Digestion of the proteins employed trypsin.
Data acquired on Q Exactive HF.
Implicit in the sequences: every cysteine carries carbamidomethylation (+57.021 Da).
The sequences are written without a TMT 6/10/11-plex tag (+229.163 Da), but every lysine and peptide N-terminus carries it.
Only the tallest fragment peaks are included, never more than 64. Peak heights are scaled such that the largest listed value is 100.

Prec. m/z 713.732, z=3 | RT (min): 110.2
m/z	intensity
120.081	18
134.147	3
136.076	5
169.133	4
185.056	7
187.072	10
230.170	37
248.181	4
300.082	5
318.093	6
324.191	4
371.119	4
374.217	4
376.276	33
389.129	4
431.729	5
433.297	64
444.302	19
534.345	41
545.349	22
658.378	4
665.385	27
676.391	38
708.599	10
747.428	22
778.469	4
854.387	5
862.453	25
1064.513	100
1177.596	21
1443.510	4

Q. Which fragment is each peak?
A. 187.072 -> internal AD; 230.170 -> cleaved tag; 300.082 -> internal DSD-H2O; 318.093 -> internal DSD; 324.191 -> y4-H2O++; 376.276 -> y1+; 389.129 -> internal ADSD; 433.297 -> y2+; 444.302 -> b2+; 534.345 -> y3+; 545.349 -> b3+; 658.378 -> b4-H2O+; 665.385 -> y4+; 676.391 -> b4+; 747.428 -> b5+; 778.469 -> y5+; 862.453 -> b6+; 1064.513 -> b8+; 1177.596 -> b9+

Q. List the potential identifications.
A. TITMADSDLLALMTGK
Confidence in the match: near certain, 99%